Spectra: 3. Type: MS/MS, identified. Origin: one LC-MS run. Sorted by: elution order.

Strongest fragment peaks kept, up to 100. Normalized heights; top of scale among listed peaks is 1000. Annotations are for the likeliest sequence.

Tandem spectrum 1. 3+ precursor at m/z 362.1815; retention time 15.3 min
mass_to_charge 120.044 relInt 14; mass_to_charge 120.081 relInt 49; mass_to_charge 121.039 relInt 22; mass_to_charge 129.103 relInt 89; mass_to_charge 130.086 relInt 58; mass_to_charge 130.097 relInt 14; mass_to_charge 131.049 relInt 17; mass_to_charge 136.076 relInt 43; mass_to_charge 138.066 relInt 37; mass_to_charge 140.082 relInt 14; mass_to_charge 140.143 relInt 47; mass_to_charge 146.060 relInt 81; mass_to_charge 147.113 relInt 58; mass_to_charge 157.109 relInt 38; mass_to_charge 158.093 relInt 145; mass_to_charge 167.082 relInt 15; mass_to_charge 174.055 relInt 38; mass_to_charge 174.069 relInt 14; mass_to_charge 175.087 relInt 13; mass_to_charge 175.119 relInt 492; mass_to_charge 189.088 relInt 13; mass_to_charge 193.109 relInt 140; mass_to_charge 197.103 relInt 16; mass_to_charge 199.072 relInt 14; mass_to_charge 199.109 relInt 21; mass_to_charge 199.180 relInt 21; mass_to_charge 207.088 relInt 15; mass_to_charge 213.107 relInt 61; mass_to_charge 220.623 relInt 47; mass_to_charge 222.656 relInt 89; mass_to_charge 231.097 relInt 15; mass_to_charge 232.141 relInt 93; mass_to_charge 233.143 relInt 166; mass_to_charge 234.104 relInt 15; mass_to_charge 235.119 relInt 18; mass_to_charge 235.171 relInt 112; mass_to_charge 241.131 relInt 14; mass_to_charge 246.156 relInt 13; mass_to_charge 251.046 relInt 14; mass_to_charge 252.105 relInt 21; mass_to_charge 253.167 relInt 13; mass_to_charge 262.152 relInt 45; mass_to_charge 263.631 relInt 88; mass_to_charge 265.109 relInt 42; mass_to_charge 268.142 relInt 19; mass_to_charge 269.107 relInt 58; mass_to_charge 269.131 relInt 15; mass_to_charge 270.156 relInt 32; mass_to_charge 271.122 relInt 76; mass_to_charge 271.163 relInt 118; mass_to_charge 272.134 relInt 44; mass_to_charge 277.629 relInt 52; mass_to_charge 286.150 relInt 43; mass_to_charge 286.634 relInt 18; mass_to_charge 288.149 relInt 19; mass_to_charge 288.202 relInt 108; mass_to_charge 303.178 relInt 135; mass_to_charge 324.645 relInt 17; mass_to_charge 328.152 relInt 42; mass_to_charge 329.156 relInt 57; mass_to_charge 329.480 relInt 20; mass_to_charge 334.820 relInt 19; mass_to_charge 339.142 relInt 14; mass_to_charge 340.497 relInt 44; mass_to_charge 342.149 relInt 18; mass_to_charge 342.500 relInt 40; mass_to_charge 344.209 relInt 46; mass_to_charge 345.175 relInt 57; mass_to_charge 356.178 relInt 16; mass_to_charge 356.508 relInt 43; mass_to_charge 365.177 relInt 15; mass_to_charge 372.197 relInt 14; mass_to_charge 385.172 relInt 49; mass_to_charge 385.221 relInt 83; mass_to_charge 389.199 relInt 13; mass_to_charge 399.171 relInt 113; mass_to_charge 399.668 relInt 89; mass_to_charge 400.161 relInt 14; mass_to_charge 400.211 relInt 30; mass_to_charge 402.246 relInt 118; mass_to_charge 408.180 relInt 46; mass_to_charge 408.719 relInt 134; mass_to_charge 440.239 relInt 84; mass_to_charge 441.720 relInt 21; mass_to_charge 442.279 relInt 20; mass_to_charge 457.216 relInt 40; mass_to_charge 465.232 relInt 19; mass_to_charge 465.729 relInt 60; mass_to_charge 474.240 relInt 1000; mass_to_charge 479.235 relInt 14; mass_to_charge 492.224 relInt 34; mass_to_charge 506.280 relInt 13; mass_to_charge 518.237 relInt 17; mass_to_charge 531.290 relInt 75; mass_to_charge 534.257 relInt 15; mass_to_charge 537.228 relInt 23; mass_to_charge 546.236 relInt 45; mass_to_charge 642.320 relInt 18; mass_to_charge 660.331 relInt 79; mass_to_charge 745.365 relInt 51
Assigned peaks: 175.119 = y1 +R; 288.202 = y2 +L; 402.246 = y3 +N; 531.290 = y4 +E; 660.331 = y5 +E; 408.719 = y6^2+ +R; 474.240 = y7^2+ +M; 269.107 = b2 +HM; 213.107 = b3^2+ +R; 277.629 = b4^2+ +E; 342.149 = b5^2+ +E; 399.171 = b6^2+ +N; 157.109 = y1-H2O; 158.093 = y1-NH3; 385.221 = y3-NH3; 642.320 = y5-H2O; 400.211 = y6-NH3^2+; 465.232 = y7-H2O^2+; 465.729 = y7-NH3^2+; 408.180 = b3-NH3; 537.228 = b4-NH3; 356.178 = parent-H2O^3+; 356.508 = parent-NH3^3+; 268.142 = int(RE-H2O); 286.150 = int(RE); 288.149 = int(MR); 546.236 = int(MREE)
Potential peptides:
  HMREENLR - 99%
Monoisotopic mass: 1083.5244 Da; Neutral mass: 1083.523 Da

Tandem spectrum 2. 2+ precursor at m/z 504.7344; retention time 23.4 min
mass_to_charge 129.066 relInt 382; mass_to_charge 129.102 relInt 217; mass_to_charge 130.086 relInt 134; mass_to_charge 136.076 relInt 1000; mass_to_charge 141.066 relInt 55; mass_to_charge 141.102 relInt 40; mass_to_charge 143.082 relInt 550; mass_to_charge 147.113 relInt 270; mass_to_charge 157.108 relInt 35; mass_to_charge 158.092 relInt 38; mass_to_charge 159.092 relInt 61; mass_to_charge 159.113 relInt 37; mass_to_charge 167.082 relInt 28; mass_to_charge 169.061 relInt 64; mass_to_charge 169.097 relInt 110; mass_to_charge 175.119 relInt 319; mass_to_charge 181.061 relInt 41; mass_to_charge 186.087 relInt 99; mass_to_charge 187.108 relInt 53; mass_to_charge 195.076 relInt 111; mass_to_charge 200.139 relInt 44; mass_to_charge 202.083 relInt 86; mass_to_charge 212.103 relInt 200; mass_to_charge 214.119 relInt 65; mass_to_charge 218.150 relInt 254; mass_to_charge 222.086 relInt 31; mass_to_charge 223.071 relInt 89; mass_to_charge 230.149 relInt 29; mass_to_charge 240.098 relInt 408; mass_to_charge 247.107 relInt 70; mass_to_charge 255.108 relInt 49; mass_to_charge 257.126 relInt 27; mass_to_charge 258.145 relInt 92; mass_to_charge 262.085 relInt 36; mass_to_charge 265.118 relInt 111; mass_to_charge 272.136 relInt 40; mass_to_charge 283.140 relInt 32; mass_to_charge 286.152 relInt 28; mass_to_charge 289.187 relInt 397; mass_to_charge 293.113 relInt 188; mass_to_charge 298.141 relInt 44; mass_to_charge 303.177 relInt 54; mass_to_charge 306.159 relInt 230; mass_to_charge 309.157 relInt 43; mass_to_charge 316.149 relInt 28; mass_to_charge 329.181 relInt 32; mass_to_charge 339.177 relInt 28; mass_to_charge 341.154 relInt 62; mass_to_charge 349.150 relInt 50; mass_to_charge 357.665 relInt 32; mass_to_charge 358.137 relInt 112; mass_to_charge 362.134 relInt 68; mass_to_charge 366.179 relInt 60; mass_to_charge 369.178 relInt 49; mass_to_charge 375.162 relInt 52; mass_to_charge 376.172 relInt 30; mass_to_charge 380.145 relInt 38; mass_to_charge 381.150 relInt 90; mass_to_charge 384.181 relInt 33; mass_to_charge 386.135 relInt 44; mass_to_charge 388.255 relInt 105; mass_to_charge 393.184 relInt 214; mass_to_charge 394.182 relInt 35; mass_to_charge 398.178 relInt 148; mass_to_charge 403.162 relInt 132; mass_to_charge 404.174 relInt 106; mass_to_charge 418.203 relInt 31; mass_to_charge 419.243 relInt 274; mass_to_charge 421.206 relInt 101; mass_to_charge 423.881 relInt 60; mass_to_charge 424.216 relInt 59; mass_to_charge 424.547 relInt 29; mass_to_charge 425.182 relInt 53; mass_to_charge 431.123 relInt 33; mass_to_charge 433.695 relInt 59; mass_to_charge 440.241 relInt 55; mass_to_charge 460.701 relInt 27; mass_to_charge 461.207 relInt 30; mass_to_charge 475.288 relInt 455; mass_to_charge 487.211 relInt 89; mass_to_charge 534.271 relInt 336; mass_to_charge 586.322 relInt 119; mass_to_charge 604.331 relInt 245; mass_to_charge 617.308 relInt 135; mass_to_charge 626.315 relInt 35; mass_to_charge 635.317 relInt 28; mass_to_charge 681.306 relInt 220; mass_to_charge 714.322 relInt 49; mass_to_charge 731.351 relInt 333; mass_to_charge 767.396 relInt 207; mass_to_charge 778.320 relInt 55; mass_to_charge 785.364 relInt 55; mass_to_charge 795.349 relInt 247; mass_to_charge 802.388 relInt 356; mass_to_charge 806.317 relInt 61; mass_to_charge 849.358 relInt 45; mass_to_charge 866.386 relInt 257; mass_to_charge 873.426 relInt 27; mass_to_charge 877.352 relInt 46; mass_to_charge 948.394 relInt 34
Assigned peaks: 175.119 = y1 +R; 306.159 = y2 +M; 419.243 = y3 +L; 534.271 = y4 +D; 681.306 = y5 +M(+15.99); 341.154 = y5^2+; 795.349 = y6 +N; 398.178 = y6^2+; 866.386 = y7 +A; 433.695 = y7^2+; 143.082 = b2 +AA; 214.119 = b3 +A; 157.108 = y1-H2O; 158.092 = y1-NH3; 617.308 = y5-CH4SO; 309.157 = y5-CH4SO^2+; 731.351 = y6-CH4SO; 778.320 = y6-NH3; 366.179 = y6-CH4SO^2+; 802.388 = y7-CH4SO; 849.358 = y7-NH3; 425.182 = y7-NH3^2+; 873.426 = y8-CH4SO; 460.701 = y8-NH3^2+; 257.126 = int(AAN); 461.207 = y8-NH3^2+ 13C
Potential peptides:
  AAANM(+15.99)DLMR - 99%
Monoisotopic mass: 1007.4528 Da; Neutral mass: 1007.454 Da

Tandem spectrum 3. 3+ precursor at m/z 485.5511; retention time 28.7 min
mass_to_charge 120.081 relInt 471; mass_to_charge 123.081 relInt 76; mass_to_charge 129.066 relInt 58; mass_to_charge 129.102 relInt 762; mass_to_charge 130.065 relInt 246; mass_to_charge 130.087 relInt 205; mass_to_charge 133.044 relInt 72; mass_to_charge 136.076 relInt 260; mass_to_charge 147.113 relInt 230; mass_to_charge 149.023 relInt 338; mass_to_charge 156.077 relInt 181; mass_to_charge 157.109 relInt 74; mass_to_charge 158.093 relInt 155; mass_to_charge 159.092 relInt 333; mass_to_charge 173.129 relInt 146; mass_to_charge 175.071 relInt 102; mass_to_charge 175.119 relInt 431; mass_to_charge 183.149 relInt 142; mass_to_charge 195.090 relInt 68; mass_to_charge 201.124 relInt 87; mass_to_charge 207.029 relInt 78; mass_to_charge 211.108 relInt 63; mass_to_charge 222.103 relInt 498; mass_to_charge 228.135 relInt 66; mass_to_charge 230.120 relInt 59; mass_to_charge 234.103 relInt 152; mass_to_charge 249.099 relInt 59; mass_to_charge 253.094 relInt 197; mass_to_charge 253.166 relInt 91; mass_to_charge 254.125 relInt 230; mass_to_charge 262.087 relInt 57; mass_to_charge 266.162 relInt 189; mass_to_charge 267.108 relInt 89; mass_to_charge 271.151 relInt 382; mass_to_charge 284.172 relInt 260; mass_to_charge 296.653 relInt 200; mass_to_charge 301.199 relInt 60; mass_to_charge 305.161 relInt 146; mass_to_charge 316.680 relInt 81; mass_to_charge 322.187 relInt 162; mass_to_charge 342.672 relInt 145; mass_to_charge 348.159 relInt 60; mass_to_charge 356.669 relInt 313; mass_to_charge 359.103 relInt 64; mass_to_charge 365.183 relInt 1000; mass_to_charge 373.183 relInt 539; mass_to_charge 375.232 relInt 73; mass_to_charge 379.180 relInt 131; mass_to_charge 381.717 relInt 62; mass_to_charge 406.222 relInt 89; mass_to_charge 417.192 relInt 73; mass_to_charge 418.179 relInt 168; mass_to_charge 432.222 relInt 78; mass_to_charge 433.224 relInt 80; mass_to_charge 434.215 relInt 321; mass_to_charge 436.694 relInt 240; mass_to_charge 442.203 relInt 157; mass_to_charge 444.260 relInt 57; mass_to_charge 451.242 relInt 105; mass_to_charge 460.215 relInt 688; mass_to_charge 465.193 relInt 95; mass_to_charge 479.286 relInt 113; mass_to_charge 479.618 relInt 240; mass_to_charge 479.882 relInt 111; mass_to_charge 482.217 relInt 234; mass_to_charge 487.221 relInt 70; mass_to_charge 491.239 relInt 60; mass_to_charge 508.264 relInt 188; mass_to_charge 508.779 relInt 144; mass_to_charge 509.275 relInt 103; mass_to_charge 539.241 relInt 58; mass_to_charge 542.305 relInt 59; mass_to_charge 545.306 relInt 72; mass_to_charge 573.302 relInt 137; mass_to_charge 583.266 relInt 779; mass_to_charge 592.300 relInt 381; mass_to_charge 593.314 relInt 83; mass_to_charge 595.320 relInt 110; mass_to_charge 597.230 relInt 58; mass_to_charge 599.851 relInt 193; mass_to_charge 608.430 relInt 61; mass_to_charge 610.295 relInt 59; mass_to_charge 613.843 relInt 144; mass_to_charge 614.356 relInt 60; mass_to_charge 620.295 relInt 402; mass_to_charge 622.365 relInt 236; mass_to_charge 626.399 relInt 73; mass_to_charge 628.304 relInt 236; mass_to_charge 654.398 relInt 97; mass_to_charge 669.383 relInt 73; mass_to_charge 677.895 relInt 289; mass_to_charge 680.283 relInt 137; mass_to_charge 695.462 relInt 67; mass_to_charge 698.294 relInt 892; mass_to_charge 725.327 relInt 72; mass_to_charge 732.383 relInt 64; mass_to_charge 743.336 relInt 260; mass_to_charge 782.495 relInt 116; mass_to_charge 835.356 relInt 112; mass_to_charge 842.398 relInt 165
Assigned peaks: 175.119 = y1 +R; 322.187 = y2 +F; 482.217 = y3 +C(+57.02); 583.266 = y4 +T; 698.294 = y5 +D; 835.356 = y6 +H; 418.179 = y6^2+; 271.151 = b2 +NR; 434.215 = b3 +Y; 620.295 = b4 +W; 379.180 = b5^2+ +H; 436.694 = b6^2+ +D; 487.221 = b7^2+ +T; 157.109 = y1-H2O; 158.093 = y1-NH3; 305.161 = y2-NH3; 465.193 = y3-NH3; 680.283 = y5-H2O; 254.125 = b2-NH3; 417.192 = b3-NH3; 406.222 = a3; 592.300 = a4; 120.081 = imm F; 133.044 = imm C(cam); 136.076 = imm Y; 159.092 = imm W
Potential peptides:
  NRYWHDTC(+57.02)FR - 99%
Monoisotopic mass: 1453.6310 Da; Neutral mass: 1453.631 Da

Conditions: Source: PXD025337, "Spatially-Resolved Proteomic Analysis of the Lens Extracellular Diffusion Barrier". The analysed material came from Bos taurus. The study characterises proteins that may form the extracellular diffusion barrier in the bovine lens. Three regions of the lens cortex, defined by dye penetration, were isolated by laser capture microdissection. Soluble and insoluble protein fractions from each region were compared by quantitative proteomics. Laser capture microdissection of three cortical regions; soluble and insoluble fractions prepared; reduction, alkylation, Lys-C/trypsin digestion; LC-MS/MS on Q Exactive Plus. Digestion protease: trypsin. Which instrument and fragmentation? Q Exactive Plus and HCD.